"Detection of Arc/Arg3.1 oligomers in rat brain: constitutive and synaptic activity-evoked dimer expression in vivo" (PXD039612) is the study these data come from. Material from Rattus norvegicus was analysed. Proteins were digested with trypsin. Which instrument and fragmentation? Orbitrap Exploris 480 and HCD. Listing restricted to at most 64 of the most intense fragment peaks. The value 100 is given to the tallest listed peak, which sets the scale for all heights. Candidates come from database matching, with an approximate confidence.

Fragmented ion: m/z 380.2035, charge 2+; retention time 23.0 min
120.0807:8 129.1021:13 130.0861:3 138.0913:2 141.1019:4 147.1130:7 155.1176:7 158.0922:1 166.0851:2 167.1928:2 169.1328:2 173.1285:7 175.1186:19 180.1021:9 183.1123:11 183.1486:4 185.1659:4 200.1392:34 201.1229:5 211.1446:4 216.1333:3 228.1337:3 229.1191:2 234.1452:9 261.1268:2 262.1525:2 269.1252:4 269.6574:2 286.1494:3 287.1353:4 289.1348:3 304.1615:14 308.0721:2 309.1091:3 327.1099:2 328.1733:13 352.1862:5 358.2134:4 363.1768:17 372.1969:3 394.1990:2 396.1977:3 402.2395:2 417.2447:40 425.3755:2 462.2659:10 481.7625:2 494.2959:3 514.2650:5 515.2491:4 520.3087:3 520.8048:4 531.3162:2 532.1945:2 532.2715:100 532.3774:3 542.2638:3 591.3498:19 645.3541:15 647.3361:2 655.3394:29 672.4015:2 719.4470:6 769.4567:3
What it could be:
1. GGIDIER	low, 50%
2. GGIDLER	low, 50%
Observed mass: 758.392 Da
Peaks accounted for (best match):
m/z 175.12: y1
m/z 304.16: y2
m/z 417.24: y3
m/z 532.27: y4
m/z 645.35: y5
m/z 228.13: b3
m/z 158.09: y1-NH3
m/z 286.15: y2-H2O
m/z 287.14: y2-NH3
m/z 514.27: y4-H2O
m/z 515.25: y4-NH3
m/z 200.14: a3
m/z 201.12: int. ID-CO
m/z 229.12: int. ID
Probable second peptide in the scan: TNRPPLSLSR, 3+, precursor 380.89. Ions: y2 262.15, b3 372.20, y4 462.27, y6 672.40, y7 769.46